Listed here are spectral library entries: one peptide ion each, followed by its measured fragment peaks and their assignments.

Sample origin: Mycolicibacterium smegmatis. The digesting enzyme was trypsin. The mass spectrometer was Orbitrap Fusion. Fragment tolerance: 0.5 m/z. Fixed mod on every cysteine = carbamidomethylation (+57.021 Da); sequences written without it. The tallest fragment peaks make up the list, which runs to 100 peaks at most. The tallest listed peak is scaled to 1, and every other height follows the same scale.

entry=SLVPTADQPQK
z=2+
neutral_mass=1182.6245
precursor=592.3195
129.1 0.310 <y1-H2O>
130.1 0.338 <y1-NH3>
132.1 0.107
136.1 0.118
138.2 0.041
142.1 0.041
143.2 0.146
147.1 0.117 <y1>
152.1 0.062
155.1 0.111
156.0 0.047
157.1 0.131
160.0 0.112
169.2 0.047
170.1 0.066
171.2 0.165
173.2 0.651 <a2>
176.1 0.106
181.2 0.049
183.2 0.133 <b2-H2O>
184.2 0.061
185.2 0.145
186.2 0.050
187.1 0.360
188.1 0.044
189.1 0.068
190.1 0.046
195.1 0.065
197.2 0.164
198.2 0.071
199.2 0.157
200.2 0.064
201.2 1.000 <b2>
203.0 0.043
205.3 0.044
211.2 0.055
212.1 0.052
213.1 0.086
214.1 0.047
215.2 0.331
216.1 0.077
217.2 0.044
221.2 0.154
223.2 0.070
224.2 0.045
225.2 0.241
226.2 0.123
227.1 0.075
228.2 0.057
229.1 0.069
230.2 0.080
232.2 0.049
234.1 0.088
239.1 0.074
240.2 0.045
241.2 0.204
242.2 0.096
243.2 0.186
244.2 0.096
249.2 0.041
272.2 0.224 <a3>
289.2 0.211
300.2 0.245 <b3>
372.2 0.429 <y3>
391.6 0.332
392.2 0.196
442.8 0.393 <y8(2+)>
448.3 0.399
450.1 0.235
471.3 0.214
483.3 0.185 <y4-NH3 or y9-H2O(2+)>
500.3 0.141 <y4>
503.6 0.260
513.1 0.348
536.4 0.230
582.7 0.244
597.3 0.456
634.4 0.087
686.4 0.187 <y6>
696.4 0.112
714.5 0.119
715.4 0.179
717.4 0.121
722.5 0.096
781.4 0.125
783.4 0.541
787.4 0.253 <y7>
792.6 0.085
828.5 0.098
866.5 0.090 <y8-H2O>
884.5 0.643 <y8>
896.5 0.224
903.5 0.079
924.5 0.153
925.5 0.077
967.4 0.050
980.5 0.063
1009.5 0.049 <a10>
1025.6 0.204
1026.5 0.079
Certainty: 98%

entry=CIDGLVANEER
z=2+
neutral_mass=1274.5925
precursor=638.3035
129.1 0.124
131.1 0.051
132.2 0.088
133.1 0.089 <a1>
134.6 0.016
141.1 1.000
142.2 0.021
155.2 0.083
157.2 0.019
159.2 0.477
160.0 0.027
161.0 0.032
163.5 0.016
169.2 0.022
170.1 0.258
171.1 0.029
173.0 0.015
175.1 0.235 <y1>
183.3 0.055
184.1 0.022
185.0 0.024
186.2 0.062
188.2 0.035
189.0 0.019
195.0 0.030
199.0 0.021
201.1 0.051
205.1 0.030
208.9 0.022
211.2 0.015
212.9 0.017
216.0 0.033
217.1 0.019
219.1 0.024
225.2 0.023
226.2 0.034
227.2 0.041
228.2 0.025
229.1 0.060
231.3 0.030
237.1 0.016
242.2 0.020
244.3 0.041
246.2 0.833 <a2>
247.2 0.052
259.1 0.098
288.2 0.119
298.1 0.208
304.2 0.136 <y2>
315.2 0.169
358.2 0.075
360.1 0.088
381.2 0.149
389.2 0.089 <b3>
399.2 0.156
416.1 0.055
431.2 0.115
472.2 0.105
479.9 0.138
500.0 0.114
501.1 0.072
528.2 0.240
546.3 0.085
547.2 0.113 <y4>
565.0 0.265
573.7 0.124
598.0 0.074
615.3 0.081
618.3 0.258 <y5>
624.4 0.078
656.3 0.134
657.3 0.079
674.3 0.087
717.3 0.162 <y6>
718.5 0.068 <y6 iso1>
728.2 0.062
734.5 0.044
756.6 0.072
773.4 0.050
774.4 0.058
787.3 0.043
811.2 0.060
849.4 0.092
887.6 0.265 <y8>
888.4 0.110 <y8 iso1>
903.2 0.058
924.4 0.041
941.6 0.084
944.0 0.038
977.4 0.120
1002.5 0.419 <y9>
1003.5 0.128 <y9 iso1>
1048.7 0.017
1071.5 0.019
1082.6 0.025
1114.6 0.015
1115.5 0.028 <y10>
1127.4 0.045
1146.5 0.019
1163.6 0.040
Certainty: 98%

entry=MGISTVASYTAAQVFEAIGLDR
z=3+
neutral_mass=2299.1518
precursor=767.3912
120.2 0.306 <F immonium>
129.1 0.202
130.1 0.211
136.0 0.687 <Y immonium>
143.0 0.178
147.2 0.163
159.0 0.285
169.1 0.219
171.2 0.204
173.0 0.263
175.1 0.639 <y1>
183.1 0.197
185.1 0.202
193.2 0.177
197.1 0.267
199.1 0.153
200.1 0.325
201.1 0.360
202.0 0.138
213.1 0.179
214.1 0.173
219.2 0.283
228.2 0.404
229.3 0.297
230.1 0.166
231.1 0.162
233.1 0.216
240.2 0.129
243.2 0.207
244.1 0.178
261.2 0.292
270.2 0.214
277.2 0.300
286.2 0.332
288.2 0.324
302.0 0.181
356.1 0.163
359.4 0.177
362.2 0.191
363.4 0.178
368.2 0.186
403.1 0.197 <y3>
421.9 0.247
431.2 0.275
432.2 0.330
454.2 0.325
460.2 0.774 <y4>
476.1 0.249
477.2 0.236
489.2 0.306
506.2 0.254
529.1 0.239
532.9 0.382 <b11-H2O(2+)>
560.4 0.271
568.1 0.231
573.3 0.601 <y5>
574.4 0.363
584.3 0.222
602.2 0.256
605.4 0.247
626.3 0.294 <y6-H2O>
634.4 0.203
644.3 0.844 <y6>
659.2 0.203
681.7 0.239
693.8 0.241
706.6 0.279
724.6 0.303
758.4 0.228
773.4 0.430 <y7>
774.2 0.239
775.1 0.250
792.5 0.220
793.5 0.180
849.7 0.188
853.9 0.152
861.4 0.182
910.6 0.221
913.5 0.228
920.6 1.000 <y8>
921.6 0.419 <y8 iso1>
924.4 0.220
931.1 0.216
956.5 0.256 <y18(2+)>
976.9 0.287
1009.6 0.164
1013.5 0.124
1019.6 0.730 <y9>
1020.6 0.154 <y9 iso1>
1033.4 0.144
1034.7 0.156
1042.4 0.178
1123.6 0.125
1132.7 0.142
1146.6 0.151
1147.6 0.129 <y10>
1201.6 0.123
1218.5 0.162
1254.7 0.144
1282.5 0.204
Certainty: 99%